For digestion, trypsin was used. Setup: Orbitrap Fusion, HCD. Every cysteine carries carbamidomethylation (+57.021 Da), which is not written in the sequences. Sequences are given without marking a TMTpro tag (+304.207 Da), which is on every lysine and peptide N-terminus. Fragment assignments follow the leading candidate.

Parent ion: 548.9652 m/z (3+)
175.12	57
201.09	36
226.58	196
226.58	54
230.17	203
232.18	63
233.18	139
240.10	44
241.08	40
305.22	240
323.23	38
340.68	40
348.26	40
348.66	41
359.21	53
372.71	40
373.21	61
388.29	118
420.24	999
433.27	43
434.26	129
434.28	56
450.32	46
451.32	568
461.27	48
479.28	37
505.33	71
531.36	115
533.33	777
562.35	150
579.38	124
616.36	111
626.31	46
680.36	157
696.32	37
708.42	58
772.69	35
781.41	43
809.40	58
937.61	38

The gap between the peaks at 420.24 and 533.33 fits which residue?
gap=113.09; residue=leucine or isoleucine (L/I); residue mass=113.08

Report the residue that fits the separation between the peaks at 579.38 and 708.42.
The match is glutamate (E): gap 129.04, residue mass 129.04.

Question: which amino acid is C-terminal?
K = lysine.

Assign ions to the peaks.
451.32 = y1, 579.38 = y2, 708.42 = y3, 420.24 = b1, 533.33 = b2, 680.36 = b3, 809.40 = b4, 562.35 = y2-NH3, 616.36 = b3-CH4SO, 505.33 = a2, 781.41 = a4, 305.22 = intact tag

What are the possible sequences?
DIM(+15.99)EQEQK
How sure: high, 99%
Other candidates: none close